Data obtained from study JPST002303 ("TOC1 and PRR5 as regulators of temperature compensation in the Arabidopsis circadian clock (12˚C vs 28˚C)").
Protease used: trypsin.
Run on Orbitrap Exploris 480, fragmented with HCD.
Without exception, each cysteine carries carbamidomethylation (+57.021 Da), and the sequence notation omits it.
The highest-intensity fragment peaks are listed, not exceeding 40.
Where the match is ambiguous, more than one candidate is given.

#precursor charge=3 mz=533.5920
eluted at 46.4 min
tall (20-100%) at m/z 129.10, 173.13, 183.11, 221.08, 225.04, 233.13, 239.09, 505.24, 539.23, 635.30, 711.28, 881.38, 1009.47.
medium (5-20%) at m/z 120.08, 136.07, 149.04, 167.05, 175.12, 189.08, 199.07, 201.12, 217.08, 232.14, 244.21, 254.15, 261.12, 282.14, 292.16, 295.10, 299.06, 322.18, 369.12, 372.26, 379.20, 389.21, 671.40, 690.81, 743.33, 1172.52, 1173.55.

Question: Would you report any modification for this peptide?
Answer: No, nothing to report.

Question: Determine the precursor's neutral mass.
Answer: 1597.754 Da, found by subtracting 1.00728 from the m/z and multiplying the difference by 3.

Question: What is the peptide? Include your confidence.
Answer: LSEPYKGIGDCFGR (99%)

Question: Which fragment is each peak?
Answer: 175.12 is y1 | 232.14 is y2 | 379.20 is y3 | 539.23 is y4 | 711.28 is y6 | 881.38 is y8 | 1009.47 is y9 | 505.24 is y9^2+ | 1172.52 is y10 | 635.30 is y11^2+ | 743.33 is y13^2+ | 201.12 is b2 | 690.81 is y12-18^2+ | 183.11 is b2-18 | 173.13 is a2 | 189.08 is internal-SE-28 | 199.07 is internal-SE-18 | 217.08 is internal-SE | 233.13 is internal-PY-28 | 261.12 is internal-PY | 292.16 is internal-YK | 389.21 is internal-PYK | 120.08 is F immonium | 136.07 is Y immonium

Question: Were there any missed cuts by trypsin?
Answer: Cleavage did not occur after K6; the total is 1.